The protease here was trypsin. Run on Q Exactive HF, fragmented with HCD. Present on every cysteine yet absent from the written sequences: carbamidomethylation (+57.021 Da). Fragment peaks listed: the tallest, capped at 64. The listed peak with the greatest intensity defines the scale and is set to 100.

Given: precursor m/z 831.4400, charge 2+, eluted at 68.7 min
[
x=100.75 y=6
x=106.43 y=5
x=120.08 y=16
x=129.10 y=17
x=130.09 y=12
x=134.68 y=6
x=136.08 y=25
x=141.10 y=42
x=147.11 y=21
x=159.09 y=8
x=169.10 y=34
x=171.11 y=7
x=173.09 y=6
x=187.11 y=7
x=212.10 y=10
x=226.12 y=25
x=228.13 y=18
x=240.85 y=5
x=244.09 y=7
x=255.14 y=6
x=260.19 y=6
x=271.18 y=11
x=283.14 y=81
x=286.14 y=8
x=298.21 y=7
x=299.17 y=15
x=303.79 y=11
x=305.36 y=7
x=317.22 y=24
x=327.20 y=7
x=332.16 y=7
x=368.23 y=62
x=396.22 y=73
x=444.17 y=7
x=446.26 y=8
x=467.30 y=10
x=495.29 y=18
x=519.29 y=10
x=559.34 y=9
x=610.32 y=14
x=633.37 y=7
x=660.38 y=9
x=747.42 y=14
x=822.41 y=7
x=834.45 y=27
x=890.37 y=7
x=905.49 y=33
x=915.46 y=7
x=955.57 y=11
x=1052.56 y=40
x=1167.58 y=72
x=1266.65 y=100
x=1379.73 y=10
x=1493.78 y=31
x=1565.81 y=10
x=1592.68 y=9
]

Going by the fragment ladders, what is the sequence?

The precursor has m/z 831.4400 and charge 2+, which gives a neutral mass of 1660.865 Da.

Stepping through the y ions from the C-terminus, beginning from water plus a proton (19.018):
y1 147.11: +128.09 = K
y2 260.19: +113.08 = L/I
y3 317.22: +57.03 = G
y4 446.26: +129.04 = E
y5 559.34: +113.08 = L/I
y7 747.42: +188.08 = a gap that may be G + M, or S + T (this step gives no order)
y8 834.45: +87.03 = S
y9 905.49: +71.04 = A
y10 1052.56: +147.07 = F
y11 1167.58: +115.02 = D
y12 1266.65: +99.07 = V
y13 1379.73: +113.08 = L/I
y ion 1493.78: +114.05 = possibly N, or G + G
Interval from the last y ion to the full peptide (MH+): 168.09 = a gap that may be A + P (this step gives no order)

b ions read from the N-terminal end; the starting point is a proton (1.007):
b2 169.10: +168.09 = a gap that may be A + P (this step gives no order)
b3 226.12: +57.02 = G
b4 283.14: +57.02 = G
b5 396.22: +113.08 = L/I
b6 495.29: +99.07 = V
b7 610.32: +115.03 = D
b ion 915.46: +305.14 = a gap of unknown composition

From these steps alone: <gap 168.09>GGLVDFAS<gap 188.08>LEGLK. Any L could be I.

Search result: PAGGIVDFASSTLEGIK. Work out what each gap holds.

PA weighs 168.090, for the gap of 168.09.
ST weighs 188.080, for the gap of 188.08.
Total: 1660.867 Da calculated, 1660.865 Da from the precursor.

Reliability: near certain
Fragment ions: y1 (147.11), y2 (260.19), y3 (317.22), y4 (446.26), y5 (559.34), y7 (747.42), y8 (834.45), y9 (905.49), y10 (1052.56), y11 (1167.58), y12 (1266.65), y13 (1379.73), y15 (1493.78), b2 (169.10), b3 (226.12), b4 (283.14), b5 (396.22), b6 (495.29), b7 (610.32), b10 (915.46), y1-H2O (129.10), y1-NH3 (130.09), a2 (141.10), a4 (255.14), a5 (368.23), a6 (467.30), internal GI (171.11), internal GGI (228.13), internal AGGI (299.17), internal GGIV (327.20), imm. F (120.08)